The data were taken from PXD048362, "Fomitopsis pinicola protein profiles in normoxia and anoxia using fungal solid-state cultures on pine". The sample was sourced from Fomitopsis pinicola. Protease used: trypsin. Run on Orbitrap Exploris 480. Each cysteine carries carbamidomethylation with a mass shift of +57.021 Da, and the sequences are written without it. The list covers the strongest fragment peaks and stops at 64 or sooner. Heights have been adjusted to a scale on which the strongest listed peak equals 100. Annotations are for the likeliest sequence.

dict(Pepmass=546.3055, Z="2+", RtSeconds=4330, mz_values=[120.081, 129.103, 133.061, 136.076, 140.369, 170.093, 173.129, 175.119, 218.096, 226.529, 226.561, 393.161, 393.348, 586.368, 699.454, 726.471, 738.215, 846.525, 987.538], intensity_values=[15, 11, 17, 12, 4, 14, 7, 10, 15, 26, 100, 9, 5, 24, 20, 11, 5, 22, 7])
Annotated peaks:
- 175.119: y1
- 586.368: y5
- 699.454: y6
- 846.525: y7
- 393.161: b3
- 218.096: a2
- 120.081: Imm-F
Candidate peptides:
- NMFIGLIQR (confidence 0.99)
Elemental formula: C49H82N14O12S | Calculated monoisotopic mass: 1090.5957 Da | Mass error: +0.7 ppm | Bonds covered: 4 of 8 | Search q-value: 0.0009 | Measured neutral mass: 1090.596 Da